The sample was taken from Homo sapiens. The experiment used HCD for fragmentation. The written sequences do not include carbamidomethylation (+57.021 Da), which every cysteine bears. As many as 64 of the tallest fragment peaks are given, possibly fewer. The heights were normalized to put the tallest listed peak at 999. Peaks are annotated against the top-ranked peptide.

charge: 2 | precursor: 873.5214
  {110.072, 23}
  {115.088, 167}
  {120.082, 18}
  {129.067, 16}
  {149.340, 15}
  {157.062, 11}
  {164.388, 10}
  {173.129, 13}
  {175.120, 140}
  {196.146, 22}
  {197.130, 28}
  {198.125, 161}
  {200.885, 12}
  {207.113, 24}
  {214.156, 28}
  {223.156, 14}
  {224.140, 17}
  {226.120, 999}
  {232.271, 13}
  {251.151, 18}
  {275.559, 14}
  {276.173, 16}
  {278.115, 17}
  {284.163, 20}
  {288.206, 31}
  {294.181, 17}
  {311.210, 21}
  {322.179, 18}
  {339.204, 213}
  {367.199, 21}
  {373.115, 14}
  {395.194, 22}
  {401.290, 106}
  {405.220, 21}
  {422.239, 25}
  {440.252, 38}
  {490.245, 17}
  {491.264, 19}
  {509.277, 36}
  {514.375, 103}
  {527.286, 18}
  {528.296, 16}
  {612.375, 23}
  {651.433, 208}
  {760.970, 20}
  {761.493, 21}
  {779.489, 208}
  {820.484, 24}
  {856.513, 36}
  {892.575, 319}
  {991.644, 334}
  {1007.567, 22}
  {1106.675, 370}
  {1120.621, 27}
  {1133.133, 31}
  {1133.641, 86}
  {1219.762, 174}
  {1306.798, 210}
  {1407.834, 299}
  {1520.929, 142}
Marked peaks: y1 +R (175.120), y2 +I (288.206), y3 +L (401.290), y4 +I (514.375), y5 +H (651.433), y6 +Q (779.489), y7 +L (892.575), y8 +V (991.644), y9 +D (1106.675), y10 +L (1219.762), y11 +S (1306.798), y12 +T (1407.834), y13 +I (1520.929), y13++ (760.970), b2 +PQ (226.120), b3 +I (339.204), b4 +T (440.252), b5 +S (527.286), b3-NH3 (322.179), b4-H2O (422.239), b5-H2O (509.277), a2 (198.125), a3 (311.210), internal-HI-CO (223.156), internal-HI (251.151), Imm-H (110.072)
Interpretation: PQITSLDVLQHILIR [99%]
Mods: none
Precursor mass error: +4.7 ppm
Protein: TBC1 domain family member 25 (TBC1D25, Q3MII6)
Species: Homo sapiens
Observed mass: 1745.028 Da
Residues the ladder does not order: P1-Q2